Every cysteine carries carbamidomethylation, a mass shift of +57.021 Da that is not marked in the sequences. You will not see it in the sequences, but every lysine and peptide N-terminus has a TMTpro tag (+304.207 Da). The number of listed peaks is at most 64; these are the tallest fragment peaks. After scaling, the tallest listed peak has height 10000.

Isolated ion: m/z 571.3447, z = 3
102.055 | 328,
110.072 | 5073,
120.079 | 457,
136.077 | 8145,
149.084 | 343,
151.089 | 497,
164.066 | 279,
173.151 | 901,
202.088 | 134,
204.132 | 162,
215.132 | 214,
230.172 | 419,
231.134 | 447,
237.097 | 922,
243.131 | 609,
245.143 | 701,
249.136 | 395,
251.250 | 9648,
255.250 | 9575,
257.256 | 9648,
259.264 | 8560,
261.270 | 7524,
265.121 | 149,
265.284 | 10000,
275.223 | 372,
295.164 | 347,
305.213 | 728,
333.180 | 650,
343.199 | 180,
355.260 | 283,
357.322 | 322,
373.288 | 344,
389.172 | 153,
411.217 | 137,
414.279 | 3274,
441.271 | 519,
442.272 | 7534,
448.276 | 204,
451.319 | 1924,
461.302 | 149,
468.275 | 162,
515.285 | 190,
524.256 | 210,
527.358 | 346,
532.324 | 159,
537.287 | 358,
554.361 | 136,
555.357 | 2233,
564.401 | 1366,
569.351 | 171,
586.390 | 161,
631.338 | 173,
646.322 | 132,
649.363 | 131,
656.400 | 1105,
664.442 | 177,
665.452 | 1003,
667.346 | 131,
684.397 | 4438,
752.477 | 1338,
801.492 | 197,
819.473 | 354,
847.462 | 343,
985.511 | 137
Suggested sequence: HLEYLSTLK - 0.99
Molecular formula: C67[13C]14H132N14[15N]4O21
Theoretical neutral mass: 1711.0166 Da
Share of listed intensity explained: 37%
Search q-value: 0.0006
Residues the ladder does not order: none
Ions assigned: 451.32: y1; 564.40: y2; 665.45: y3; 752.48: y4; 442.27: b1; 555.36: b2; 684.40: b3; 847.46: b4; 515.29: b6-18^2+; 414.28: a1; 527.36: a2; 656.40: a3; 102.06: immonium E; 110.07: immonium H; 136.08: immonium Y; 305.21: tag ion

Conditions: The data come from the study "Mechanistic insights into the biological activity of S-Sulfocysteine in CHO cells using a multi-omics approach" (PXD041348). The biological source of the sample is Cricetulus griseus. enzyme=trypsin. Instrument = timsTOF Pro.